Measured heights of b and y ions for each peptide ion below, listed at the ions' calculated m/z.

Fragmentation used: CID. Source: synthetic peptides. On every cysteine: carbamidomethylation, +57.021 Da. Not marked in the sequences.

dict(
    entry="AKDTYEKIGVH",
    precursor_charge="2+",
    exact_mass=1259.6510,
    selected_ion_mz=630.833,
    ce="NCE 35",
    peakList=[(200.139,15,"b2+"),(255.145,6,"y2+"),(312.167,12,"y3+"),(315.166,12,"b3+"),(341.698,9,"y6++"),(354.664,6,"b6++"),(416.214,30,"b4+"),(425.251,30,"y4+"),(475.253,9,"b8++"),(531.267,100,"y9++"),(553.346,24,"y5+"),(579.277,9,"b5+"),(595.314,88,"y10++"),(682.388,24,"y6+"),(708.320,24,"b6+"),(836.415,12,"b7+"),(845.452,42,"y7+"),(946.499,67,"y8+"),(949.499,15,"b8+"),(1006.520,9,"b9+"),(1061.526,76,"y9+"),(1105.589,64,"b10+")]
)

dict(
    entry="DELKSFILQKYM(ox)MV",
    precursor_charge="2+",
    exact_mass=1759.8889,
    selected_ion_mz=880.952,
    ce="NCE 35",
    peakList=[(358.161,18,"b3+"),(396.162,27,"y3+"),(486.256,18,"b4+"),(521.277,5,"y8++"),(537.795,9,"b9++"),(559.225,14,"y4+"),(573.288,18,"b5+"),(594.811,14,"y9++"),(638.327,5,"y10++"),(683.374,18,"b11++"),(687.320,77,"y5+"),(702.375,68,"y11++"),(720.356,23,"b6+"),(756.892,64,"b12++"),(758.917,77,"y12++"),(815.379,91,"y6+"),(822.412,73,"b13++"),(823.438,95,"y13++"),(833.440,68,"b7+"),(928.463,100,"y7+"),(946.524,55,"b8+"),(1041.547,41,"y8+"),(1074.583,64,"b9+"),(1188.616,27,"y9+"),(1202.678,41,"b10+"),(1275.648,77,"y10+"),(1365.741,23,"b11+"),(1403.743,9,"y11+"),(1512.777,5,"b12+")]
)

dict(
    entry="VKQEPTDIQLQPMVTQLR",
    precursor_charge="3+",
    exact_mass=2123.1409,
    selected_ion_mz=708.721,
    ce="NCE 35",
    peakList=[(228.171,1,"b2+"),(243.140,2,"b4++"),(288.203,1,"y2+"),(356.229,1,"b3+"),(416.262,3,"y3+"),(422.739,30,"y7++"),(456.245,2,"b8++"),(485.272,6,"b4+"),(486.768,4,"y8++"),(517.309,10,"y4+"),(520.275,8,"b9++"),(543.310,3,"y9++"),(576.817,13,"b10++"),(582.325,2,"b5+"),(607.340,5,"y10++"),(616.378,10,"y5+"),(640.846,91,"b11++"),(663.882,8,"y11++"),(683.372,4,"b6+"),(689.372,2,"b12++"),(747.418,6,"y6+"),(754.893,2,"b13++"),(798.399,5,"b7+"),(804.427,7,"b14++"),(820.445,10,"y14++"),(844.471,100,"y7+"),(854.951,2,"b15++"),(884.967,2,"y15++"),(911.483,7,"b8+"),(948.996,3,"y16++"),(972.530,10,"y8+"),(975.522,3,"b17++"),(1039.542,9,"b9+"),(1085.614,5,"y9+"),(1152.626,7,"b10+"),(1280.684,13,"b11+")]
)

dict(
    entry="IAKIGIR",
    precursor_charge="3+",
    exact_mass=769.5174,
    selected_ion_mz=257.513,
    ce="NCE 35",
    peakList=[(157.115,1,"b3++"),(175.119,1,"y1+"),(293.705,8,"y5++"),(329.224,100,"y6++"),(345.224,2,"y3+"),(458.309,1,"y4+")]
)

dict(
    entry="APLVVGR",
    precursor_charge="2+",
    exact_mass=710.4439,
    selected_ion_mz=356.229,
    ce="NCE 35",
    peakList=[(169.097,19,"b2+"),(175.119,7,"y1+"),(232.140,10,"y2+"),(272.184,15,"y5++"),(282.181,19,"b3+"),(320.711,100,"y6++"),(331.209,47,"y3+"),(381.250,18,"b4+"),(430.277,42,"y4+"),(480.318,6,"b5+"),(537.340,3,"b6+"),(543.361,53,"y5+"),(640.414,2,"y6+")]
)

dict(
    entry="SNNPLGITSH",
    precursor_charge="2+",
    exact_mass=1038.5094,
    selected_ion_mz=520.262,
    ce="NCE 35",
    peakList=[(156.077,4,"y1+"),(202.082,35,"b2+"),(243.109,5,"y2+"),(316.125,10,"b3+"),(344.156,49,"y3+"),(362.703,5,"y7++"),(413.178,3,"b4+"),(419.725,32,"y8++"),(457.241,12,"y4+"),(476.746,5,"y9++"),(514.262,14,"y5+"),(526.262,2,"b5+"),(583.283,10,"b6+"),(627.346,14,"y6+"),(696.367,24,"b7+"),(724.399,100,"y7+"),(797.415,2,"b8+"),(838.442,34,"y8+")]
)

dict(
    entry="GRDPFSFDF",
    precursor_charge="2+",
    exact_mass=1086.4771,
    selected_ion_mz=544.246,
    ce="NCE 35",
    peakList=[(166.086,20,"y1+"),(214.130,3,"b2+"),(281.113,58,"y2+"),(329.157,10,"b3+"),(330.659,1,"b6++"),(404.193,8,"b7++"),(426.210,2,"b4+"),(428.182,19,"y3+"),(461.706,100,"b8++"),(515.214,23,"y4+"),(573.278,52,"b5+"),(660.310,44,"b6+"),(662.282,1,"y5+"),(759.335,6,"y6+"),(807.378,82,"b7+"),(874.362,6,"y7+"),(922.405,74,"b8+")]
)

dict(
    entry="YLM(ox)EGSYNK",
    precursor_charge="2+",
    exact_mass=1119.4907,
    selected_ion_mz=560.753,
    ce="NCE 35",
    peakList=[(261.156,5,"y2+"),(277.155,24,"b2+"),(284.640,2,"y5++"),(422.679,20,"y7++"),(424.190,22,"b3+"),(479.221,14,"y8++"),(511.251,9,"y4+"),(553.233,8,"b4+"),(568.273,19,"y5+"),(610.254,2,"b5+"),(697.315,45,"y6+"),(844.351,100,"y7+"),(860.349,3,"b7+"),(957.435,7,"y8+"),(974.392,3,"b8+")]
)

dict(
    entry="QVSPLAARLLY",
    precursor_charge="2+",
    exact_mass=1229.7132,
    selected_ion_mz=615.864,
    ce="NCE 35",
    peakList=[(182.081,12,"y1+"),(228.134,31,"b2+"),(295.165,12,"y2+"),(315.166,19,"b3+"),(412.219,6,"b4+"),(458.784,44,"y8++"),(468.785,19,"b9++"),(502.300,25,"y9++"),(525.303,100,"b5+"),(564.350,25,"y4+"),(596.340,12,"b6+"),(635.388,56,"y5+"),(706.425,44,"y6+"),(823.478,12,"b8+"),(916.561,69,"y8+"),(936.562,12,"b9+"),(1003.594,81,"y9+"),(1049.647,6,"b10+")]
)

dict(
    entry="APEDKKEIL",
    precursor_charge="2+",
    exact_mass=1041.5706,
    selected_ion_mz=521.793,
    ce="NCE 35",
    peakList=[(169.097,6,"b2+"),(245.186,6,"y2+"),(298.140,5,"b3+"),(335.182,1,"b6++"),(399.703,3,"b7++"),(413.167,13,"b4+"),(437.748,10,"y7++"),(456.245,100,"b8++"),(486.274,100,"y8++"),(502.324,5,"y4+"),(541.262,4,"b5+"),(630.419,14,"y5+"),(669.357,5,"b6+"),(745.445,14,"y6+"),(798.399,7,"b7+"),(874.488,14,"y7+"),(911.483,4,"b8+"),(971.541,1,"y8+")]
)

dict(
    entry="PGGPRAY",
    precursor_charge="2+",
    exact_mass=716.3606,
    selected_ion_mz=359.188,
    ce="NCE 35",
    peakList=[(155.081,17,"b2+"),(182.081,5,"y1+"),(212.103,8,"b3+"),(233.132,4,"b5++"),(253.118,3,"y2+"),(268.651,10,"b6++"),(282.150,2,"y5++"),(465.257,2,"b5+"),(506.272,12,"y4+"),(536.294,5,"b6+"),(563.294,49,"y5+"),(620.315,100,"y6+")]
)